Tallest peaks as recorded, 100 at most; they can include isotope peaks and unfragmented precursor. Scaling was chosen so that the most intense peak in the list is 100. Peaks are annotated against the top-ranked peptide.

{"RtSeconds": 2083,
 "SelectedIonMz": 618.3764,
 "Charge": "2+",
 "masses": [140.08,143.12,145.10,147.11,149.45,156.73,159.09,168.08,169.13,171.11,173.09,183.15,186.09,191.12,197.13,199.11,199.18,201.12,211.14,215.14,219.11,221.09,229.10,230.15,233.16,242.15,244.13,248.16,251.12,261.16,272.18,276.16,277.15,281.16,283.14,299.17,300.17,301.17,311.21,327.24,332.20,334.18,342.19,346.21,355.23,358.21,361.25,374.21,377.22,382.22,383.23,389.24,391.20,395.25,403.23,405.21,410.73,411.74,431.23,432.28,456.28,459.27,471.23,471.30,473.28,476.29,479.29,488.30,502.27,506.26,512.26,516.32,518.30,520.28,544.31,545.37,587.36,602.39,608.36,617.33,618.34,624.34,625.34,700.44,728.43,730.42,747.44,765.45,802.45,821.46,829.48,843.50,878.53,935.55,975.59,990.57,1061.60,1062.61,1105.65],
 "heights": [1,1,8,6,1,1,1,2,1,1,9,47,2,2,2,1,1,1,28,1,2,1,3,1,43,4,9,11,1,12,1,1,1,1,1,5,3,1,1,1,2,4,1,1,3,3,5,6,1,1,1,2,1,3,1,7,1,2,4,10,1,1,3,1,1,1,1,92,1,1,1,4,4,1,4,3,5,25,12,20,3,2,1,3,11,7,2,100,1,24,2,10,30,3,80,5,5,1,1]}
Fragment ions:
- y1 +K, 147.11
- y2 +T, 248.16
- y3 +I, 361.25
- y4 +A, 432.28
- y5 +L, 545.37
- y6 +G, 602.39
- y7 +Y, 765.45
- y7 2+, 383.23
- y8 +L, 878.53
- y9 +P, 975.59
- y9 2+, 488.30
- b2 +FL, 261.16
- b3 +P, 358.21
- b4 +L, 471.30
- y2-H2O, 230.15
- y7-H2O, 747.44
- y9-H2O 2+, 479.29
- a2, 233.16
- internal-GL-CO, 143.12
- internal-GL, 171.11
- internal-LP-CO, 183.15
- internal-IT-H2O, 197.13
- internal-LP, 211.14
- internal-IT, 215.14
- internal-YG, 221.09
- internal-GLA, 242.15
- internal-LY, 277.15
- internal-LYG, 334.18
- internal-GLAI, 355.23
- internal-PLY, 374.21
- internal-YGLA, 405.21
- internal-PLYG, 431.23
- internal-PLYGL, 544.31
Sequence: FLPLYGLAITK
Assignment confidence: high
Calculated mass: 1234.7325 Da
Explained intensity: 72%
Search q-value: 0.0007
Measured neutral mass: 1234.738 Da
Residues whose order the peaks leave open: F1-L2

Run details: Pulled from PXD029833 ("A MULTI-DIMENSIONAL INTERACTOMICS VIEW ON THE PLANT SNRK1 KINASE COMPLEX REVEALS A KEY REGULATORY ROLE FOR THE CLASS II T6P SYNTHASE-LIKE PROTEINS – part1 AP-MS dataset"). The sample is from Arabidopsis thaliana. Proteins were subjected to digestion with trypsin.